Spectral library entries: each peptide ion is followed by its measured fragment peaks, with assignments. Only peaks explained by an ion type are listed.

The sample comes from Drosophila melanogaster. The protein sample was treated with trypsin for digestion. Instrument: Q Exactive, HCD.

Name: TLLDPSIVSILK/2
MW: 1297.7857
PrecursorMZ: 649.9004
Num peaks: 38
129.102 5 y(1)-H2O+
130.086 2 y(1)-NH3+
147.113 5 y(1)+
167.081 1 PS-H2O internal
173.129 1 SI-CO internal
183.113 1 SI-H2O internal
185.092 4 PS internal
187.144 100 a(2)+
197.129 1 b(2)-H2O+
199.181 3 LL-CO internal
201.123 4 SI internal
215.139 49 b(2)+
227.175 4 LL internal
229.119 3 LD internal
260.197 4 y(2)+
280.166 3 PSI-H2O internal
282.109 2 DPS-H2O internal
282.181 2 SIV-H2O internal
298.176 5 PSI internal
300.119 1 DPS internal
300.193 1 SIV internal
328.223 3 b(3)+
342.203 2 LLD internal
373.281 3 y(3)+
397.245 7 PSIV internal
413.202 2 LDPS internal
428.779 10 y(8)++
443.250 3 b(4)+
460.313 10 y(4)+
484.277 3 PSIVS internal
559.381 6 y(5)+
597.359 2 PSIVSI internal
672.463 3 y(6)+
759.496 4 y(7)+
838.537 1 y(8)-H2O+
856.549 29 y(8)+
971.576 11 y(9)+
1084.661 11 y(10)+
Confidence: 99%

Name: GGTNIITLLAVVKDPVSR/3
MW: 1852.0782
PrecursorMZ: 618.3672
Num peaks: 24
175.119 27 y(1)+
198.087 25 b(3)-H2O+
216.097 20 b(3)+
284.161 8 PVS internal
310.212 26 IIT-H2O internal
312.127 14 b(4)-H2O+
313.114 9 b(4)-NH3+
328.224 16 IIT internal
399.261 16 TLLA internal
415.230 7 a(5)+
425.212 7 b(5)-H2O+
426.198 9 b(5)-NH3+
443.221 10 b(5)+
458.271 100 y(4)+
485.789 10 y(9)++
542.335 13 y(10)++
573.299 21 y(5)+
598.870 8 y(11)++
701.397 26 y(6)+
705.939 21 y(13)++
800.465 31 y(7)+
899.533 28 y(8)+
970.570 36 y(9)+
1083.651 15 y(10)+
Confidence: 99%

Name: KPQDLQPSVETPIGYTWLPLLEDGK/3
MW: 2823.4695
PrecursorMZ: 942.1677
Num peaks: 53
101.071 13 immonium Q
102.055 9 immonium E
129.102 41 y(1)-H2O+
130.086 7 y(1)-NH3+
136.076 30 immonium Y
147.113 14 y(1)+
157.097 6 PS-CO internal
159.091 28 immonium W
167.082 11 PS-H2O internal
171.113 3 IG internal
183.149 55 PI-CO internal
185.092 12 PS internal
199.107 6 TP internal
201.123 27 DL-CO internal
204.134 13 y(2)+
211.144 37 PI internal
226.118 8 b(4)-H2O++
226.154 7 b(2)+
229.118 20 DL internal
242.150 7 LQ internal
266.150 11 PSV-H2O internal
268.166 15 PIG internal
284.161 14 PSV internal
288.134 6 TW internal
319.160 14 y(3)+
324.228 7 LPL internal
341.147 13 PQD internal
413.205 13 PSVE internal
431.227 6 PIGY internal
448.199 13 y(4)+
453.270 7 PLLE internal
488.264 6 b(9)-H2O++
514.254 11 PSVET internal
561.287 20 y(5)+
568.294 13 PLLED internal
693.357 5 b(6)-NH3+
710.385 46 b(6)+
753.407 6 y(7)-H2O+
771.424 100 y(7)+
801.424 9 y(14)++
876.448 7 b(8)-H2O+
877.444 7 b(8)-NH3+
884.508 31 y(8)+
894.471 10 b(8)+
993.540 12 b(9)+
1070.590 19 y(9)+
1122.569 17 b(10)+
1171.631 14 y(10)+
1205.600 9 b(11)-H2O+
1206.617 12 b(11)-NH3+
1223.625 23 b(11)+
1334.684 8 y(11)+
1391.718 23 y(12)+
Confidence: 99%

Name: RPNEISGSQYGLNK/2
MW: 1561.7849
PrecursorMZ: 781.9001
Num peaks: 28
101.071 15 immonium Q
102.055 6 immonium E
112.088 5 immonium R-NH3
129.102 100 y(1)-H2O+
130.087 29 y(1)-NH3+
136.076 59 immonium Y
147.113 66 y(1)+
244.129 36 y(2)-NH3+
261.156 61 y(2)+
273.121 6 GSQ internal
285.158 4 GLN internal
374.238 12 y(3)+
431.261 26 y(4)+
476.241 6 b(9)-H2O++
497.254 4 b(4)+
566.774 5 b(10)++
594.328 13 y(5)+
595.293 12 b(11)++
773.397 29 prec-NH3++
841.414 6 b(8)+
941.482 19 a(9)+
969.476 41 b(9)+
1104.545 27 a(10)+
1132.535 18 b(10)+
1172.525 5 b(11)-NH3+
1189.555 43 b(11)+
1302.646 27 b(12)+
1416.676 11 b(13)+
Confidence: 99%

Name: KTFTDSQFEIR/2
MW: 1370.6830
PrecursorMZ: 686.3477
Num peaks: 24
101.071 26 immonium Q
101.108 20 a(1)+
102.055 29 immonium E
120.081 31 immonium F
158.092 9 y(1)-NH3+
175.119 50 y(1)+
212.138 14 b(2)-H2O+
213.123 7 b(2)-NH3+
230.149 15 b(2)+
271.176 6 y(2)-NH3+
288.202 51 y(2)+
377.217 6 b(3)+
417.244 6 y(3)+
498.238 13 y(8)++
564.314 13 y(4)+
677.341 10 prec-H2O++
677.840 15 prec-NH3++
692.369 7 y(5)+
779.402 73 y(6)+
894.431 40 y(7)+
995.477 64 y(8)+
1142.545 100 y(9)+
1225.586 14 y(10)-H2O+
1243.595 79 y(10)+
Confidence: 99%